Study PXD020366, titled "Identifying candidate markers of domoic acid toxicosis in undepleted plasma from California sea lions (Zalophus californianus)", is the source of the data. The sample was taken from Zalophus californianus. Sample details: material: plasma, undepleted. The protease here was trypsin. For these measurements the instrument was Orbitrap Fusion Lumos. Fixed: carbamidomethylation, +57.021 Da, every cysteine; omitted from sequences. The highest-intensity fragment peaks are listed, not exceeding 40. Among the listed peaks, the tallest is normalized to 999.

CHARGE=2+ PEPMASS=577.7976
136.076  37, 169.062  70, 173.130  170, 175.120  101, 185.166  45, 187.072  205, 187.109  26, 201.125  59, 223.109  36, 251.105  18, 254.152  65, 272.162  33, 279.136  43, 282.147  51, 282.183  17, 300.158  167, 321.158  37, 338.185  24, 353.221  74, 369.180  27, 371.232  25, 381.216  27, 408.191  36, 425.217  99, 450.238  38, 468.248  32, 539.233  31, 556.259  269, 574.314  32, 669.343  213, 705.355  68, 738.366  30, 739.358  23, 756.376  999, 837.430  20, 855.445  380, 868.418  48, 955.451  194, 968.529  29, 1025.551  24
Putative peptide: EGLVSIMSYR [near certain, 99%]
Mods: none
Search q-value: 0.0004
Protein match: Complement C5 (C5, A0A6J2EZS2)
Protein's organism: Zalophus californianus
Interpreted peaks:
136.076  37 = imm(Y), 169.062  70 = b2-H2O, 173.130  170 = int. SI-CO, 175.120  101 = y1, 185.166  45 = none, 187.072  205 = b2, 187.109  26 = int. VS, 201.125  59 = int. SI, 223.109  36 = int. SY-CO, 251.105  18 = int. SY, 254.152  65 = none, 272.162  33 = a3, 279.136  43 = none, 282.147  51 = b3-H2O, 282.183  17 = none, 300.158  167 = b3, 321.158  37 = y2-NH3, 338.185  24 = y2, 353.221  74 = none, 369.180  27 = none, 371.232  25 = none, 381.216  27 = b4-H2O, 408.191  36 = y3-NH3, 425.217  99 = y3, 450.238  38 = none, 468.248  32 = b5-H2O, 539.233  31 = y4-NH3, 556.259  269 = y4, 574.314  32 = none, 669.343  213 = y5, 705.355  68 = none, 738.366  30 = y6-H2O, 739.358  23 = none, 756.376  999 = y6, 837.430  20 = y7-H2O, 855.445  380 = y7, 868.418  48 = none, 955.451  194 = none, 968.529  29 = y8, 1025.551  24 = y9